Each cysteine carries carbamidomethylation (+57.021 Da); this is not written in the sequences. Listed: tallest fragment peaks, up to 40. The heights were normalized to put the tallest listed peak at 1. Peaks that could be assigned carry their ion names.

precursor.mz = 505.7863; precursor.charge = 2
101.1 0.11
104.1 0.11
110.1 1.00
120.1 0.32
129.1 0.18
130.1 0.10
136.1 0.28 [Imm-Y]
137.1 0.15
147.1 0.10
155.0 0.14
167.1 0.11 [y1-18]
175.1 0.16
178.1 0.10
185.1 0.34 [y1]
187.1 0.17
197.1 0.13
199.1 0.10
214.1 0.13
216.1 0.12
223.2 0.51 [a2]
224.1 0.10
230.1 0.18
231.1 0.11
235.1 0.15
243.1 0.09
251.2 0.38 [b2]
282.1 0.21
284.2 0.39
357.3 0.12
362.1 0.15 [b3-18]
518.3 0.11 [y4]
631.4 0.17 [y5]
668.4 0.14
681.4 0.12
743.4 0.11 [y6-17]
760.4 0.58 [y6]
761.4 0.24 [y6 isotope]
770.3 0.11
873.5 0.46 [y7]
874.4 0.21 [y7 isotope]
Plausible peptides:
1. HLEILGYR(+10), probability 99%
Formula: C40[13C]6H73N9[15N]4O12 | Theoretical neutral mass: 1009.5584 Da | Protein match: FAST kinase domain-containing protein 1, mitochondrial (FASTKD1, Q53R41) | Protein positions: 804-811 | Stretches of unproven order: L5-Y7

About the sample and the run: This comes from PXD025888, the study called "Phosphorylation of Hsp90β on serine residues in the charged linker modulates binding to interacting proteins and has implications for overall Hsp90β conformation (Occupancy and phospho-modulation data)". Organism: Homo sapiens. The mass spectrometer used for acquisition was Orbitrap Fusion. MS2 resolution: low (0.5 m/z tolerance).